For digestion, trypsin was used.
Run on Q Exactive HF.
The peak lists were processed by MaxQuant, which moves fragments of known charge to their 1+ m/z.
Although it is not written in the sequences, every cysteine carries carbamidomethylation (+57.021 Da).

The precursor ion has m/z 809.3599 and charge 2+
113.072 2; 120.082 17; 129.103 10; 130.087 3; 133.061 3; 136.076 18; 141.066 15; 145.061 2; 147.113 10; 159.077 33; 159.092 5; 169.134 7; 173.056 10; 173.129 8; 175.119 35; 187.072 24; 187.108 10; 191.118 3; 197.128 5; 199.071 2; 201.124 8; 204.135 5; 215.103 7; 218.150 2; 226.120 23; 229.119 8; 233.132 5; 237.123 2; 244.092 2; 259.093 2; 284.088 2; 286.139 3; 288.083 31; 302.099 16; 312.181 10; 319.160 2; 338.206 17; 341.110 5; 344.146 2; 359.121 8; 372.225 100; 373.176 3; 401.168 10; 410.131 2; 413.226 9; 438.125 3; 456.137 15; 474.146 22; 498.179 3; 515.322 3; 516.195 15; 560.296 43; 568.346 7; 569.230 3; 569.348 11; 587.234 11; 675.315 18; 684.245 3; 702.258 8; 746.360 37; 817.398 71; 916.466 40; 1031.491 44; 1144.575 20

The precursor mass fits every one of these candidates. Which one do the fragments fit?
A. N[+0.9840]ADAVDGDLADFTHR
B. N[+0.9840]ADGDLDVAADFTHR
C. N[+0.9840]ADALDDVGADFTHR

B

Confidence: almost certain
Peak identities: 120.082 = immonium F | 145.061 = DG-CO internal | 159.077 = a2 | 173.056 = DG internal | 175.119 = y1 | 187.072 = b2 | 187.108 = DV-CO internal | 201.124 = DL-CO internal | 215.103 = DV internal | 229.119 = DL internal | 244.092 = ADG internal | 284.088 = b3-H2O | 286.139 = GDL internal | 288.083 = DGD internal | 302.099 = b3 | 312.181 = y2 | 341.110 = b4-H2O | 344.146 = DLD internal | 359.121 = b4 | 401.168 = DGDL internal | 413.226 = y3 | 456.137 = b5-H2O | 474.146 = b5 | 560.296 = y4 | 587.234 = b6 | 684.245 = b7-H2O | 702.258 = b7 | 746.360 = y6 | 817.398 = y7 | 916.466 = y8 | 1031.491 = y9 | 1144.575 = y10